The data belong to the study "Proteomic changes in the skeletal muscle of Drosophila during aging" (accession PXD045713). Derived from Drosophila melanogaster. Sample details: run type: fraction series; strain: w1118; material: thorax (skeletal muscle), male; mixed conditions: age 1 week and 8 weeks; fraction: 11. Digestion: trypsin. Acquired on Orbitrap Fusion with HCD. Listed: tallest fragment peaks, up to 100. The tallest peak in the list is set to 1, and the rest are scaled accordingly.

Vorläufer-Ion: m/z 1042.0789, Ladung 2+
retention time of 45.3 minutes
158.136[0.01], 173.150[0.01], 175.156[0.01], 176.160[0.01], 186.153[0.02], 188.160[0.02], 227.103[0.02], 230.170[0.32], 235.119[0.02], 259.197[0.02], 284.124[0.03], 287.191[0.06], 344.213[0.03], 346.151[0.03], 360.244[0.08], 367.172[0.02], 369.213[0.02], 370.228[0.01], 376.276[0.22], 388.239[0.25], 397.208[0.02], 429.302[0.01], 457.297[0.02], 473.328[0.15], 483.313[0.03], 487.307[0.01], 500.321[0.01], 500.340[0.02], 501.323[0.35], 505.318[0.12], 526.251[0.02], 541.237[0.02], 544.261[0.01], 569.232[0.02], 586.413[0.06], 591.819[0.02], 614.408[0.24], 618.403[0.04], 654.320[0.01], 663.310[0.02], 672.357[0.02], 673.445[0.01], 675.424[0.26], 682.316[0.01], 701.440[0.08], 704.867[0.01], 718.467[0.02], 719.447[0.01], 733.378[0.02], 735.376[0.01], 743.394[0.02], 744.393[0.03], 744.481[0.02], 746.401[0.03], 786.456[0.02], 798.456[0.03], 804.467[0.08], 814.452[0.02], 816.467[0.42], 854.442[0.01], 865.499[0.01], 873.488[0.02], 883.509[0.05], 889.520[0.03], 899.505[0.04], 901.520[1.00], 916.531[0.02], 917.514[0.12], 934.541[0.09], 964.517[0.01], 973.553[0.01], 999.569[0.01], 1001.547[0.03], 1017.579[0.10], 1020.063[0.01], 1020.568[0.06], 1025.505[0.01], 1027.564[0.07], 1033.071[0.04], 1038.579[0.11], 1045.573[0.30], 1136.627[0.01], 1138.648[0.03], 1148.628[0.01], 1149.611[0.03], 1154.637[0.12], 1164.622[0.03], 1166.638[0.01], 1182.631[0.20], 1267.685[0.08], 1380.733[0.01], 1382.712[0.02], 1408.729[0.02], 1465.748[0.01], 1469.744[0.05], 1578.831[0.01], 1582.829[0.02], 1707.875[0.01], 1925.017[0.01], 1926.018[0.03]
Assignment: [+229.1629]-GTIISDTQHPEGLEK[+229.1629] (prob. 0.99)
PTMs: a TMT 6/10/11-plex tag on the N-terminus and a TMT 6/10/11-plex tag on K15; Formula: C85[13C]8H153N21[15N]2O30; Theoretical neutral mass: 2082.1363 Da; Precursor error: +3.3 ppm; Protein match: Titin (sls, Q9I7U4); Position in protein: 2318-2332; Order taken from the database: none
Ions assigned: y1 (376.276), y2 (505.318), y3 (618.403), y4 (675.424), y5 (804.467), y6 (901.520), y7 (1038.579), y8 (1166.638), y9 (1267.685), y10 (1382.712), y11 (1469.744), y11++ (735.376), y12 (1582.829), b1 (287.191), b2 (388.239), b3 (501.323), b4 (614.408), b5 (701.440), b6 (816.467), b7 (917.514), b8 (1045.573), b9 (1182.631), b9++ (591.819), b11 (1408.729), b11++ (704.867), b12 (1465.748), b12++ (733.378), b13 (1578.831), b14 (1707.875), b14++ (854.442), y2-H2O (487.307), y5-H2O (786.456), y6-H2O (883.509), y7-H2O (1020.568), y8-H2O (1148.628), y8-NH3 (1149.611), b2-H2O (370.228), b3-H2O (483.313), b6-H2O (798.456), b7-H2O (899.505), b8-H2O (1027.564), b9-H2O (1164.622), a1 (259.197), a2 (360.244), a3 (473.328), a4 (586.413), a5 (673.445), a7 (889.520), a8 (1017.579), a9 (1154.637), a11 (1380.733), p-H2O++ (1033.071), PE internal (227.103), HP internal (235.119), PEG internal (284.124), TQH internal (367.172), PEGL internal (397.208), PEGLE internal (526.251), cleaved tag (230.170)